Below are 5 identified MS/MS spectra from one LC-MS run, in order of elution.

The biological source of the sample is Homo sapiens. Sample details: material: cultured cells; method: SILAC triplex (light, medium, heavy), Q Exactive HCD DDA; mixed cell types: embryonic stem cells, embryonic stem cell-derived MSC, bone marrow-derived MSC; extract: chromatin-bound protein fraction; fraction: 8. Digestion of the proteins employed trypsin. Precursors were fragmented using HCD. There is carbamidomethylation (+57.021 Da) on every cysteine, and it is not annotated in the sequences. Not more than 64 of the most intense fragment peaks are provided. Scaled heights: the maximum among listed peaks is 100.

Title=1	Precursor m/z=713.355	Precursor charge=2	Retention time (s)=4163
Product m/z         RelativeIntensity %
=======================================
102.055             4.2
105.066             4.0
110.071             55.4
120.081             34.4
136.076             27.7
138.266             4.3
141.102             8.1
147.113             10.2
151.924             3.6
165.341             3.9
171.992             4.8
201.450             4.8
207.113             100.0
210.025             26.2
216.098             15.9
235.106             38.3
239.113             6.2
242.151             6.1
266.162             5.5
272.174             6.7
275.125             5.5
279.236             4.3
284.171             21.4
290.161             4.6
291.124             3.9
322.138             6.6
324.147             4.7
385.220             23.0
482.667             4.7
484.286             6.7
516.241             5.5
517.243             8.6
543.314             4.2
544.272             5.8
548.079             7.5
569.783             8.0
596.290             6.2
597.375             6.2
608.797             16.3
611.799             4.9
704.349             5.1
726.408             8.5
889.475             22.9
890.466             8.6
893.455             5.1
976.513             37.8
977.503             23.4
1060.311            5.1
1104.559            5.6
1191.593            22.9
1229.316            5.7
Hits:
  SFSQSYELVTHK (99%)
PTMs: none
Taxon: Homo sapiens
Explained peaks:
147.113	y1
284.171	y2
385.220	y3
484.286	y4
597.375	y5
726.408	y6
889.475	y7
976.513	y8
1104.559	y9
1191.593	y10
235.106	b2
322.138	b3
266.162	y2-H2O
544.272	y9-NH3++
207.113	a2
704.349	prec-H2O++
216.098	internal SQ
239.113	internal TH
102.055	imm(E)
110.071	imm(H)
120.081	imm(F)
136.076	imm(Y)

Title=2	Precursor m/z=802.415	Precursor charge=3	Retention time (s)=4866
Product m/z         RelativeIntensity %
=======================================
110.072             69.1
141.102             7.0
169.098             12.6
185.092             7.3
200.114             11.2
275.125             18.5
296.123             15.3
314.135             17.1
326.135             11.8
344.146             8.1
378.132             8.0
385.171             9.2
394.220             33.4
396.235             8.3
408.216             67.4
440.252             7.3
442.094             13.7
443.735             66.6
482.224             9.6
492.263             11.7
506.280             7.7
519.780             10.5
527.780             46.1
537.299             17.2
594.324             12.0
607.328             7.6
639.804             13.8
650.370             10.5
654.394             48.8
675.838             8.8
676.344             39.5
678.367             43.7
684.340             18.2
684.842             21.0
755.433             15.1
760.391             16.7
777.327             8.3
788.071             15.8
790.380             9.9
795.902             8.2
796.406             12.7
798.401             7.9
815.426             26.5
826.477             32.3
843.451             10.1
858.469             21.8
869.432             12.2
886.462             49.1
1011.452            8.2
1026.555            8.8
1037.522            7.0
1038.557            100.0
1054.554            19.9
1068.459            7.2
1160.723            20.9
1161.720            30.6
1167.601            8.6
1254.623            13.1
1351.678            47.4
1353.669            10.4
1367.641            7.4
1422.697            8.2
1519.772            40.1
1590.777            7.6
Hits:
  [Carbamyl]-RPVPNAHAPAPSEPDATPLPTAR (99%)
PTMs: carbamylation on the N-terminus
Taxon: Homo sapiens
Explained peaks:
654.394	y6
755.433	y7
826.477	y8
1038.557	y10
519.780	y10++
1167.601	y11
1254.623	y12
1351.678	y13
676.344	y13++
1519.772	y15
760.391	y15++
795.902	y16++
200.114	b1
396.235	b3
607.328	b5
678.367	b6
815.426	b7
408.216	b7++
886.462	b8
443.735	b8++
492.263	b9++
1054.554	b10
527.780	b10++
684.340	b13++
790.380	b15++
798.401	b7-NH3
869.432	b8-NH3
1037.522	b10-NH3
675.838	b13-NH3++
650.370	a6
858.469	a8
1026.555	a10
796.406	prec-H2O+++
141.102	internal AP-CO
169.098	internal AP
185.092	internal PS
296.123	internal PSE-H2O
314.135	internal PSE
385.171	internal APSE
482.224	internal PAPSE
110.072	imm(H)
684.842	b13++ isotope

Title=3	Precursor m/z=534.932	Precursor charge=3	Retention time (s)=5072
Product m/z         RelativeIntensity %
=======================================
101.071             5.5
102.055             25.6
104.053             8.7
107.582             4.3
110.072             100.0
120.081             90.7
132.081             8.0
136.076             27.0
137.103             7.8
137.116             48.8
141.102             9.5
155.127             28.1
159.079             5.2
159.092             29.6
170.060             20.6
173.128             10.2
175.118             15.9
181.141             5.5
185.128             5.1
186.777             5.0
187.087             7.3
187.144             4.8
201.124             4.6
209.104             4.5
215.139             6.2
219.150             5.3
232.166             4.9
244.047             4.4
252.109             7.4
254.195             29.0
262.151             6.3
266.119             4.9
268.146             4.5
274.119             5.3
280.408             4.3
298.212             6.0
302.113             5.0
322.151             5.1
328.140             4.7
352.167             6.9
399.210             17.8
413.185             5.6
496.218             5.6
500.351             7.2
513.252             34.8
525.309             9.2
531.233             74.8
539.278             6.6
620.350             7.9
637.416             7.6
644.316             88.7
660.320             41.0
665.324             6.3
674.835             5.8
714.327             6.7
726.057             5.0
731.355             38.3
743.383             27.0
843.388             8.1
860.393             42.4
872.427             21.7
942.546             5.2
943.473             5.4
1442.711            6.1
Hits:
  QRMDLVEAFNHSR (99%)
PTMs: none
Taxon: Homo sapiens
Explained peaks:
175.118	y1
262.151	y2
399.210	y3
513.252	y4
660.320	y5
731.355	y6
860.393	y7
531.233	b4
266.119	b4++
644.316	b5
743.383	b6
872.427	b7
943.473	b8
496.218	y4-NH3
322.151	y5-NH3++
714.327	y6-NH3
101.071	a1
252.109	internal NH
102.055	imm(E)
104.053	imm(M)
110.072	imm(H)
120.081	imm(F)

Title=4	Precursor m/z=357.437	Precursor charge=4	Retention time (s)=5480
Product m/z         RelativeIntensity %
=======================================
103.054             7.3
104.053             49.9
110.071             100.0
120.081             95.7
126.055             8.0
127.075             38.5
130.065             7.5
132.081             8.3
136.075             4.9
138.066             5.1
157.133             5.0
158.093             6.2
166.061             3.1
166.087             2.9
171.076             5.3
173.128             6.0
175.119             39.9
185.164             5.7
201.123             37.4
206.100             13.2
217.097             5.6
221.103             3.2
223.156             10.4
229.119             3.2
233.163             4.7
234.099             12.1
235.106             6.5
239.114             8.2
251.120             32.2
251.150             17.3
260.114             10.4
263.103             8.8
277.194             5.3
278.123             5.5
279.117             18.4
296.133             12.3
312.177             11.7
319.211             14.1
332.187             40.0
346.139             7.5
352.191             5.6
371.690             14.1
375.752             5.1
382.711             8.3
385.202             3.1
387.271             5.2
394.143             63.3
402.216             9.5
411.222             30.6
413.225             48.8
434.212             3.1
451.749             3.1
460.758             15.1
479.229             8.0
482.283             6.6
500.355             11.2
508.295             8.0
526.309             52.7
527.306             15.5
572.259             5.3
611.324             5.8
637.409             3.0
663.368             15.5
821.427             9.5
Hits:
  MFDIVGTHLTHR (99%)
PTMs: none
Taxon: Homo sapiens
Explained peaks:
175.119	y1
312.177	y2
413.225	y3
526.309	y4
663.368	y5
332.187	y5++
382.711	y6++
411.222	y7++
460.758	y8++
279.117	b2
394.143	b3
158.093	y1-NH3
508.295	y4-H2O
402.216	y7-H2O++
451.749	y8-H2O++
251.120	a2
201.123	internal DI-CO
221.103	internal TH-H2O
223.156	internal HL-CO
229.119	internal DI
235.106	internal FD-CO
239.114	internal TH
251.150	internal HL
263.103	internal FD
278.123	internal GTH-H2O
296.133	internal GTH
104.053	imm(M)
110.071	imm(H)
120.081	imm(F)

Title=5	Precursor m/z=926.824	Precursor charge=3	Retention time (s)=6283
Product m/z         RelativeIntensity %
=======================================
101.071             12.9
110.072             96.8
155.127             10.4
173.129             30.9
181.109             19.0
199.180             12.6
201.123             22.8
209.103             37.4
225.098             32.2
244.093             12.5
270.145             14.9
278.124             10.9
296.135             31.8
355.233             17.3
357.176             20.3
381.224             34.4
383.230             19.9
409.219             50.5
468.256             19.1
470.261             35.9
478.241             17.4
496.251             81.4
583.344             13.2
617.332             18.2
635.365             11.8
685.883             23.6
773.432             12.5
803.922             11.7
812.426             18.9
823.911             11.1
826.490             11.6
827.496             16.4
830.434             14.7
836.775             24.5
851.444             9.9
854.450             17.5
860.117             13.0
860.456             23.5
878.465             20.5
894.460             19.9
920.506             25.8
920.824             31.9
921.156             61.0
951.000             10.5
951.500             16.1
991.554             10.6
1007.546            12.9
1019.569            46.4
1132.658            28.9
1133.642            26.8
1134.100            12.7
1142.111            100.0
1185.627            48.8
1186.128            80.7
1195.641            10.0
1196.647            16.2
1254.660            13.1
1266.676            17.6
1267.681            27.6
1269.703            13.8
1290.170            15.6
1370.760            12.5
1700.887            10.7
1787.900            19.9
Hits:
  TVAHSPTALISGGTDTHLVFRPLMEK (99%)
PTMs: none
Taxon: Homo sapiens
Explained peaks:
617.332	y5
773.432	y6
920.506	y7
1019.569	y8
1132.658	y9
1269.703	y10
635.365	y10++
1370.760	y11
685.883	y11++
1700.887	y15
1787.900	y16
894.460	y16++
951.000	y17++
1007.546	y18++
1142.111	y21++
1185.627	y22++
860.117	y24+++
201.123	b2
409.219	b4
496.251	b5
878.465	b9
991.554	b10
823.911	b17++
478.241	b5-H2O
860.456	b9-H2O
173.129	a2
381.224	a4
468.256	a5
920.824	prec-H2O+++
921.156	prec-NH3+++
181.109	internal AH-CO
209.103	internal AH
225.098	internal HS
270.145	internal PTA
278.124	internal AHS-H2O
296.135	internal AHS
357.176	internal SPTA
383.230	internal PTAL
583.344	internal PTALIS
110.072	imm(H)
951.500	y17++ isotope
1186.128	y22++ isotope